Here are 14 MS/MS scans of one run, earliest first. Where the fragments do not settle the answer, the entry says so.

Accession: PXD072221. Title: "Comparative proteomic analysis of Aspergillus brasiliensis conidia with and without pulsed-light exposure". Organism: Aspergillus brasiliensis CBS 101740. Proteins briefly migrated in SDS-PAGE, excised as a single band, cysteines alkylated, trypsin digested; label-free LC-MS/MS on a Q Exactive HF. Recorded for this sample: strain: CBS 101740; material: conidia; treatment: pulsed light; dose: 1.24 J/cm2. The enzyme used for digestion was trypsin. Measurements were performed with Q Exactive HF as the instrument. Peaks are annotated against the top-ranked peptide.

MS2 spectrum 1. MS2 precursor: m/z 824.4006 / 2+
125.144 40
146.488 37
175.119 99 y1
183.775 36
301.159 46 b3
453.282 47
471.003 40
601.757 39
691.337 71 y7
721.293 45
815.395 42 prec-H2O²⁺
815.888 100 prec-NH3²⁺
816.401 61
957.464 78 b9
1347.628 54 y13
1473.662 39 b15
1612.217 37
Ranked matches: {"GSRPAHHVDASGSVDR": 0.60}

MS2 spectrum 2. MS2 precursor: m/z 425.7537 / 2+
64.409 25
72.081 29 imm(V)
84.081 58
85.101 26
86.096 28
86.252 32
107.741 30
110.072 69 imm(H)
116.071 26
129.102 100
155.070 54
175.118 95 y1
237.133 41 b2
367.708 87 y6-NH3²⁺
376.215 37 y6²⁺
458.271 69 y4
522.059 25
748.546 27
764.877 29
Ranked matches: {"VHRPSVR": 0.75}

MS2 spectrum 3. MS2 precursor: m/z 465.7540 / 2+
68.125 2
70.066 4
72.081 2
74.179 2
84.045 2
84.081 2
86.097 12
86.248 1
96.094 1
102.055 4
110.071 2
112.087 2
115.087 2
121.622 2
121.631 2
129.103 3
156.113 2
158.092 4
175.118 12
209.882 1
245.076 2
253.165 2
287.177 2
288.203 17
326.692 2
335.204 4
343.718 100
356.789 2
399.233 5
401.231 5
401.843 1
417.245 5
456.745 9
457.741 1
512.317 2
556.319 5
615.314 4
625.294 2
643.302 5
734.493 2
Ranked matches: not identified

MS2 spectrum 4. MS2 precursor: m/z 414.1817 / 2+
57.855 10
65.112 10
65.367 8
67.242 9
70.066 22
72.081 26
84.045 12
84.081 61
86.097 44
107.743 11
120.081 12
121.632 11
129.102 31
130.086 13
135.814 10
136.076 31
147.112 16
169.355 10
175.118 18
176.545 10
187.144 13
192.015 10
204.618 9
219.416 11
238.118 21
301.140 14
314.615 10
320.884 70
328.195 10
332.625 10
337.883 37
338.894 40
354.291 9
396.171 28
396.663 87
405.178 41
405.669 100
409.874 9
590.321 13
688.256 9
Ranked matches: no peptide assigned

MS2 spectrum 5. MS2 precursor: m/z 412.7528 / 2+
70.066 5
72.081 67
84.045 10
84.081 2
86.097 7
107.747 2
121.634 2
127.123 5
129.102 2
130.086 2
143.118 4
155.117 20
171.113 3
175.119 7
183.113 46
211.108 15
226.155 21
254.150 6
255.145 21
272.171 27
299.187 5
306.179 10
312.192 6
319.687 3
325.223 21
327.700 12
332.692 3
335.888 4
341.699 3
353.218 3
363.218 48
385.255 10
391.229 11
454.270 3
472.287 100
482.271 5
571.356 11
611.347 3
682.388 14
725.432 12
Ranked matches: unassigned

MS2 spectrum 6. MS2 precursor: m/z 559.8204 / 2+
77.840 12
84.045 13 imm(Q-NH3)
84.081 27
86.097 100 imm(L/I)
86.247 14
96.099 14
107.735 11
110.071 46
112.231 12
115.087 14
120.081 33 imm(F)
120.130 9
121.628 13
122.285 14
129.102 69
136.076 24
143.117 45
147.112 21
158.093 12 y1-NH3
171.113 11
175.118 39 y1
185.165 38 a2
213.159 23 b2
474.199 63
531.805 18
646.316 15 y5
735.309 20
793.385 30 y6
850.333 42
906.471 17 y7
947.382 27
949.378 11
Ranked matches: {"VLIFNQQTR": 0.75}

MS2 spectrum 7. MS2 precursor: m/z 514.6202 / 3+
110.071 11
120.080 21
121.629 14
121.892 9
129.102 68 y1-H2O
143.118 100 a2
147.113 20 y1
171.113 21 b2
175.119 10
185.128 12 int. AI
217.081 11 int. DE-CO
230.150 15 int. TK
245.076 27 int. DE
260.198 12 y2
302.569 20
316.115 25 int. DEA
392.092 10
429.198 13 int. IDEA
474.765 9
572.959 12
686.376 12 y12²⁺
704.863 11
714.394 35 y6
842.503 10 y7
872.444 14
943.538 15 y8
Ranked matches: {"GIDEAITKPEVELK": 0.90}

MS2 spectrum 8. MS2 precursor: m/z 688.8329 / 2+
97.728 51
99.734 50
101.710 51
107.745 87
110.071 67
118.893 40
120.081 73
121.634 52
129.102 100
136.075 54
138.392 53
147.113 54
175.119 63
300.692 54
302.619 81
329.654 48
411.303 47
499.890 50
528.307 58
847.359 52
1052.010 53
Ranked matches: unassigned

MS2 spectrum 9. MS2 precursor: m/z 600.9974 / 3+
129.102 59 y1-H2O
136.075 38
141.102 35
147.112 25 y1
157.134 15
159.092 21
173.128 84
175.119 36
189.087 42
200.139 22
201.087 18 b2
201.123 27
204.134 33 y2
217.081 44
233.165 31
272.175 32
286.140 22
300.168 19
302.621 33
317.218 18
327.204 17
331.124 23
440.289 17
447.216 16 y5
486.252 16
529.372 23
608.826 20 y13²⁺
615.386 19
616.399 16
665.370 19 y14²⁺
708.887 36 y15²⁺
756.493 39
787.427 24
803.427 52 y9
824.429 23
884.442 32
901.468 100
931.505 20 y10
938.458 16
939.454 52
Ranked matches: {"EAALSLGDLKGLSVGEGGK": 0.95}

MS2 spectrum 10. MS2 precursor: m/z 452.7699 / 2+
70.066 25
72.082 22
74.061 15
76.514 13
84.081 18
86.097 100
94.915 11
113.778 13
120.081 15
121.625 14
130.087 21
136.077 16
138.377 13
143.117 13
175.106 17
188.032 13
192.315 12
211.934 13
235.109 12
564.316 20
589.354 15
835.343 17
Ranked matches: no confident match

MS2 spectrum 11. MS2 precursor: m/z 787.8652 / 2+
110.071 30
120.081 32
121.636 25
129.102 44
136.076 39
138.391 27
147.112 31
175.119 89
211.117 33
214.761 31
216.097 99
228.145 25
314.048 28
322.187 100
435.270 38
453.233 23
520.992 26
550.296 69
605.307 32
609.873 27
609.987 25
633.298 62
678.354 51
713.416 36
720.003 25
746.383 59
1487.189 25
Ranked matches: unassigned

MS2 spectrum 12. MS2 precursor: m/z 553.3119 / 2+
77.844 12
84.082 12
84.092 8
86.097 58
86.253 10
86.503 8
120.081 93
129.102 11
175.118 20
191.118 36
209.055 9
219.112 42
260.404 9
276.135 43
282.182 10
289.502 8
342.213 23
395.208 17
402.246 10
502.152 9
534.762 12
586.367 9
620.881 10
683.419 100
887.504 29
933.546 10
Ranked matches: none found

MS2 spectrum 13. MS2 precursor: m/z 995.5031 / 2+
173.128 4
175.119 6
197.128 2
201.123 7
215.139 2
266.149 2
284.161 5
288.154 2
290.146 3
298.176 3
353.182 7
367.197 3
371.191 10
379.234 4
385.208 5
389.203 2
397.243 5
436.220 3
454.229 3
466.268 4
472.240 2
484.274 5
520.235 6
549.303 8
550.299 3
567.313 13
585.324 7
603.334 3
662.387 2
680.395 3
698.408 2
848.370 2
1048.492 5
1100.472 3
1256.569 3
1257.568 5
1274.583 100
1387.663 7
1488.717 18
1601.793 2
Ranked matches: no confident match

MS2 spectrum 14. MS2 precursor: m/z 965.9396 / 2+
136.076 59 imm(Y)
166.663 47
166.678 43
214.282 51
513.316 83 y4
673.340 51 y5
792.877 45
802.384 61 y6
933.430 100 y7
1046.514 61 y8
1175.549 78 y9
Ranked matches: {"SVYSSTMELMEC[Carbamidomethyl]PQIR": 0.90}